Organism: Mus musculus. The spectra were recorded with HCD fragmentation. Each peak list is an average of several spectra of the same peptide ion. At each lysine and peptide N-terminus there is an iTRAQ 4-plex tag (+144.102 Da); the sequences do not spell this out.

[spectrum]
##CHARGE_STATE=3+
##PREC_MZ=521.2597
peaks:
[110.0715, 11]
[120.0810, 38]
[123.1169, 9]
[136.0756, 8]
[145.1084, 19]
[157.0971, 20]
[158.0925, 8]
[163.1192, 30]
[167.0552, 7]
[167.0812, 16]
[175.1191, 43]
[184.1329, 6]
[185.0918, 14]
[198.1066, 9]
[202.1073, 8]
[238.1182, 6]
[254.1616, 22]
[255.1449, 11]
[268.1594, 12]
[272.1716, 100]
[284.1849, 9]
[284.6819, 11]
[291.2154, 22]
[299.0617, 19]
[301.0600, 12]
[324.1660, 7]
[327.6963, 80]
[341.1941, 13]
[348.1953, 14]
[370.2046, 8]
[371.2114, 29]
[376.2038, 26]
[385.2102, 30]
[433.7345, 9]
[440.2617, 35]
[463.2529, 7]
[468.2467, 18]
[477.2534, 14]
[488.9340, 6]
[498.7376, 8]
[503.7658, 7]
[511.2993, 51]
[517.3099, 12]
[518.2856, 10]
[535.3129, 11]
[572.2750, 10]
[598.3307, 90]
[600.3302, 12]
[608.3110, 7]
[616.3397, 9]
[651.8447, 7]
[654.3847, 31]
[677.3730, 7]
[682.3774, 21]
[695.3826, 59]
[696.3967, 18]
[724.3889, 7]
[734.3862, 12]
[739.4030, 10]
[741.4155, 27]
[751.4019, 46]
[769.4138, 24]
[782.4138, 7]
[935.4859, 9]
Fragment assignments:
| m/z | ion |
|---|---|
| 120.0810 | immonium F |
| 145.1084 | tag ion |
| 157.0971 | internal SP-CO |
| 158.0925 | y1-NH3 |
| 167.0812 | internal SP-H2O |
| 175.1191 | y1 |
| 185.0918 | internal SP |
| 254.1616 | y2-H2O |
| 255.1449 | y2-NH3 |
| 268.1594 | b3++ |
| 272.1716 | y2 |
| 341.1941 | y3-H3PO4 |
| 348.1953 | y7-H3PO4++ |
| 376.2038 | b5-H2O++ |
| 385.2102 | b5++ |
| 433.7345 | b6++ |
| 440.2617 | y4-H3PO4 |
| 468.2467 | b7-H2O++ |
| 477.2534 | b7++ |
| 503.7658 | b8-H2O++ |
| 511.2993 | y5-H3PO4 |
| 518.2856 | b3-NH3 |
| 535.3129 | b3 |
| 598.3307 | y6-H3PO4 |
| 654.3847 | a4 |
| 682.3774 | b4 |
| 695.3826 | y7-H3PO4 |
| 696.3967 | y7-H3PO4 isotope |
| 741.4155 | a5 |
| 751.4019 | b5-H2O |
| 769.4138 | b5 |
| 782.4138 | y8-H3PO4 |
| 935.4859 | b7-H2O |
Matches:
* RFSFSPSAVS[Phospho]PR (firm)
Modified residues: phosphorylation on S10 | Elemental formula: C64[13C]3H105N19[15N]O21P | Calculated monoisotopic mass: 1560.7572 Da | Bonds covered: 7 of 11 | Protein: Pleckstrin homology domain-containing family G member 3 (Plekhg3, Q4VAC9) | Taxon: Mus musculus | Order not shown by the fragments: R1-S3, A8-S10